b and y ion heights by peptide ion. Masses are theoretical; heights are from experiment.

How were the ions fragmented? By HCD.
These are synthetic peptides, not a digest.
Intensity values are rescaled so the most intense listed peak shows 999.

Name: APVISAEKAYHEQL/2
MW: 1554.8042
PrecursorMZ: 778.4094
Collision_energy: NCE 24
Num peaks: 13
268.166 333 b_3
381.250 333 b_4
526.262 166 y_4
644.830 333 y_11++
648.833 333 b_12++
712.862 999 b_13++
742.891 333 y_13++
760.362 166 y_6
1088.537 166 y_9
1167.616 166 b_11
1175.569 500 y_10
1288.653 166 y_11
1296.658 166 b_12

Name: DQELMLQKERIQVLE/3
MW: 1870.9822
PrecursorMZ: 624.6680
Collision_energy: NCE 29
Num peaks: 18
148.060 999 y_1
244.093 490 b_2
261.145 320 y_2
373.135 260 b_3
486.219 150 b_4
617.260 80 b_5
628.372 50 y_10++
636.324 70 b_10++
692.866 100 b_11++
693.892 160 y_11++
730.344 60 b_6
750.434 170 y_12++
756.896 420 b_12++
806.430 679 b_13++
814.956 430 y_13++
862.972 260 b_14++
886.499 50 y_7
1014.594 50 y_8

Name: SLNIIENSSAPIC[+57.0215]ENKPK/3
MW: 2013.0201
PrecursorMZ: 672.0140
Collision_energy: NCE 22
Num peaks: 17
147.113 10 y_1
201.123 190 b_2
244.166 20 y_2
315.166 250 b_3
428.250 170 b_4
493.260 30 y_8++
541.334 40 b_5
572.295 20 y_10++
615.811 30 y_11++
670.377 20 b_6
737.354 430 y_13++
775.377 20 y_6
793.896 999 y_14++
850.438 270 y_15++
907.459 619 y_16++
985.514 70 y_8
1056.551 10 y_9